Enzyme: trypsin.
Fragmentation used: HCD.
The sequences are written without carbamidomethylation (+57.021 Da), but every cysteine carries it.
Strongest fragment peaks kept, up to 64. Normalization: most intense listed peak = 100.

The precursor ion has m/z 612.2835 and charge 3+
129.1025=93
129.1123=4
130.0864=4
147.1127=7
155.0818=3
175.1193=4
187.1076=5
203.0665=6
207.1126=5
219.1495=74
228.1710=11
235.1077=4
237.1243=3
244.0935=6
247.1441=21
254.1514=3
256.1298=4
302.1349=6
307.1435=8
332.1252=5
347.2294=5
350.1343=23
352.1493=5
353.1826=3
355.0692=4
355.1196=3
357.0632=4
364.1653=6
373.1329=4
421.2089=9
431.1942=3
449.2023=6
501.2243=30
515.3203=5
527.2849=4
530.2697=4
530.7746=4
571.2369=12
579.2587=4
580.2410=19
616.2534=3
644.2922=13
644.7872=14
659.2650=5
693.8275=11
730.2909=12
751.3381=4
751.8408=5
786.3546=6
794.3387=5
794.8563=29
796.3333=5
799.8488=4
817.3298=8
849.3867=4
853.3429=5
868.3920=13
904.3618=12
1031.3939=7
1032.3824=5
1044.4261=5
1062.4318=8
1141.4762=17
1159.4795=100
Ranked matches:
#1 VFSDVKPGTSSGGDHGCK - very high, 99%
Precursor mass error: -1.6 ppm | Backbone bonds with an ion: 15 of 17 | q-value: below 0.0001 | Neutral mass: 1833.829 Da | Residues the ladder does not order: G8-T9
Labelled peaks: 129.1025: y1-H2O; 130.0864: y1-NH3; 147.1127: y1; 155.0818: internal PG; 203.0665: internal SD; 207.1126: internal FS-CO; 219.1495: a2; 228.1710: internal VK; 235.1077: internal FS; 247.1441: b2; 256.1298: internal PGT; 302.1349: internal SDV; 307.1435: y2; 332.1252: internal FSD-H2O; 350.1343: internal FSD; 355.1196: internal HGC; 364.1653: y3; 421.2089: a4; 431.1942: b4-H2O; 449.2023: b4; 501.2243: y4; 571.2369: y12-H2O²⁺; 579.2587: y17³⁺; 580.2410: y12²⁺; 616.2534: y5; 644.2922: y13²⁺; 693.8275: y14²⁺; 730.2909: y7; 751.3381: y15²⁺; 751.8408: y15²⁺ iso1; 794.8563: y16²⁺; 817.3298: y8; 868.3920: y17²⁺; 904.3618: y9; 1044.4261: y11-H2O; 1062.4318: y11; 1141.4762: y12-H2O; 1159.4795: y12